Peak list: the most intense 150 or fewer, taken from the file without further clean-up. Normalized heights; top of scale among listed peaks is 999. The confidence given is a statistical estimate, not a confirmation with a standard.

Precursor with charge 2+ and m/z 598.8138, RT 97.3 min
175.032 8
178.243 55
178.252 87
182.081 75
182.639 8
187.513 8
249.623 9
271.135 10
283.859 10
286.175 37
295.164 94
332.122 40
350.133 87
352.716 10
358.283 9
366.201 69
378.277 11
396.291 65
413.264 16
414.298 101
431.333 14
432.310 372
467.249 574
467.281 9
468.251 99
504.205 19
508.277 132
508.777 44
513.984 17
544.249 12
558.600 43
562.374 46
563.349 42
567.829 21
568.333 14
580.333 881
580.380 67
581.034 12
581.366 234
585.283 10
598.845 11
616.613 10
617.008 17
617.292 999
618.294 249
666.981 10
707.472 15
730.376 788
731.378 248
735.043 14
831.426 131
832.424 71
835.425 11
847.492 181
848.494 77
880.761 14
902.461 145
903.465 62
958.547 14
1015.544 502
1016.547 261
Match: FSDPGLLTALY, very strong, 99%
PTMs: none
Formula: C57H85N11O17
Theoretical neutral mass: 1195.6125 Da
Precursor error: +0.5 ppm
Intensity explained: 78%
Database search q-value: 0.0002
From protein: Tumor necrosis factor alpha-induced protein 8-like protein 2 (TNFAIP8L2, Q6P589)
Position in protein: 150-160
Neutral mass: 1195.613 Da
Stretches of unproven order: F1-D3, P4-G5
Fragment annotation: y1 at 182.081, int LTA at 286.175, y2 at 295.164, b3-H2O at 332.122, b3 at 350.133, y3 at 366.201, y4 at 467.249, y4 M+1 at 468.251, b5 at 504.205, y5 at 580.333, b6 at 617.292, b6 M+1 at 618.294, b7 at 730.376, b7 M+1 at 731.378, b8 at 831.426, b8 M+1 at 832.424, y8 at 847.492, y8 M+1 at 848.494, b9 at 902.461, b9 M+1 at 903.465, b10 at 1015.544, b10 M+1 at 1016.547

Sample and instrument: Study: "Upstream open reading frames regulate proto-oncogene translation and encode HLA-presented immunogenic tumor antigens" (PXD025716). The sample is from Homo sapiens. Recorded for this sample: material: CD34-enriched hematopoietic progenitor cells from mobilized blood; clinical group: benign (no hematological malignancy); extract: HLA class I peptides (W6/32 immunoaffinity); method: nano-LC-MS/MS, Orbitrap Fusion Lumos, CID, positive. The peptides went into the measurement without being digested by a protease. Fragmentation | CID.